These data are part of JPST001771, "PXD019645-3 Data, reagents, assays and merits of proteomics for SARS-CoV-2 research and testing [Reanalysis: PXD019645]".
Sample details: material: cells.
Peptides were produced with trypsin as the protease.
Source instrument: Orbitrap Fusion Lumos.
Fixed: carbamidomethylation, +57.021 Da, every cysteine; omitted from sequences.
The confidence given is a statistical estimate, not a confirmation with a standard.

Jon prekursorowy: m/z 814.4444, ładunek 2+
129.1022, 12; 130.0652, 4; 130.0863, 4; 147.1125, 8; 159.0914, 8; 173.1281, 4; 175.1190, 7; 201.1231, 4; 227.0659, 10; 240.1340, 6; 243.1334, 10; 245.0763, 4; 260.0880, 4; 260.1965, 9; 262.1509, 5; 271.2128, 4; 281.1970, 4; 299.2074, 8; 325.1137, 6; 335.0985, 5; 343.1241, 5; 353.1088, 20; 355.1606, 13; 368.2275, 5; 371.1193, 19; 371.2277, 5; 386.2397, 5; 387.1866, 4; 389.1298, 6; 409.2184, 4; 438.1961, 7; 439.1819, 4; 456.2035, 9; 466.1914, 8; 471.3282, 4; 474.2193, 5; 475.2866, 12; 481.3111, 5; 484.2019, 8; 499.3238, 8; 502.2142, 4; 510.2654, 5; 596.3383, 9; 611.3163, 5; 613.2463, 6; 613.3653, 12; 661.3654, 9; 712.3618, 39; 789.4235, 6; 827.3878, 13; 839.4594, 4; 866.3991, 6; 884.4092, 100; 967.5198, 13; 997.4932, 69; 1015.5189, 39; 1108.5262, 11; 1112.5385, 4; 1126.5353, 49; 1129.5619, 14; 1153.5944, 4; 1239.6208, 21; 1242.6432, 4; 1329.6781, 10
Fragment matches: y1 +K 147.1125; y2 +L 260.1965; y4 +SQ 475.2866; y5 +W 661.3654; y6 +Q 789.4235; y8 +PE 1015.5189; y9 +N 1129.5619; y10 +L 1242.6432; y11 +S 1329.6781; b3 +KGI 299.2074; b4 +S 386.2397; b5 +L 499.3238; b6 +N 613.3653; b8 +PE 839.4594; b9 +Q 967.5198; b10 +W 1153.5944; y1-H2O 129.1022; y1-NH3 130.0863; y3-NH3 371.2277; y9-NH3 1112.5385; b3-H2O 281.1970; b4-H2O 368.2275; b5-H2O 481.3111; b6-NH3 596.3383; a3 271.2128; a5 471.3282; internal PEQ 355.1606; imm W 159.0914
Interpretation: KGISLNPEQWSQLK
Match confidence: 0.99
Other candidates: none
Modifications: none
Molecular formula: C73H118N20O22
Monoisotopic mass: 1626.8730 Da
Precursor mass error: +0.8 ppm
Explained intensity: 33%
Bonds covered: 9 of 13
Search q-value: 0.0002